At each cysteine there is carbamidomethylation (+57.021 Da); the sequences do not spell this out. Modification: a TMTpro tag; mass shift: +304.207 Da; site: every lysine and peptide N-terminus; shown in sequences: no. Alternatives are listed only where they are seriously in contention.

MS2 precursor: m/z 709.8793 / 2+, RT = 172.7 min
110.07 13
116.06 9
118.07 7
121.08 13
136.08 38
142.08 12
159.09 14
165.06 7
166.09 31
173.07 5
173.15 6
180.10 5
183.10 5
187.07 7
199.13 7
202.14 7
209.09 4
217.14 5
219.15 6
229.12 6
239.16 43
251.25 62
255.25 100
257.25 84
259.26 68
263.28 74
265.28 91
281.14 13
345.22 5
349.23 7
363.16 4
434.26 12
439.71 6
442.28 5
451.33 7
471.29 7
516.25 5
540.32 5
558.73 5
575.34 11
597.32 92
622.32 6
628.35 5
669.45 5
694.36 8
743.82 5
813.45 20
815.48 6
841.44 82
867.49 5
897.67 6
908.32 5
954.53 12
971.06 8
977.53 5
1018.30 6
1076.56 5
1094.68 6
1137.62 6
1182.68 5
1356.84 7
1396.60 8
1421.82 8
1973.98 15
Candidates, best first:
- EYPFILDAF, 0.98
Elemental formula: C64[13C]7H100N10[15N]2O18 | Error: -1.0 ppm | Explained intensity: 26% | Cleavages seen: 6 of 8 | Precursor neutral mass: 1417.744 Da | Termini: one end was not made by the enzyme
Labelled peaks:
| m/z | ion |
|---|---|
| 597.32 | b2 |
| 841.44 | b4 |
| 136.08 | immonium Y |
| 166.09 | y1 |
| 813.45 | a4 |
| 434.26 | b1 |
| 954.53 | b5 |
| 694.36 | b3 |

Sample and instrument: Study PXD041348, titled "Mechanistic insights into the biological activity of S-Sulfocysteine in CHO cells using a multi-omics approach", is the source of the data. In terms of species, the sample is from Cricetulus griseus. Experimental condition: run type: fraction series; strain: CHO-K1 GS; material: cells; extract: tryptic peptides, high pH reversed-phase fraction; fraction: fraction 2. Digestion protease: trypsin. Mass spectrometer: timsTOF Pro.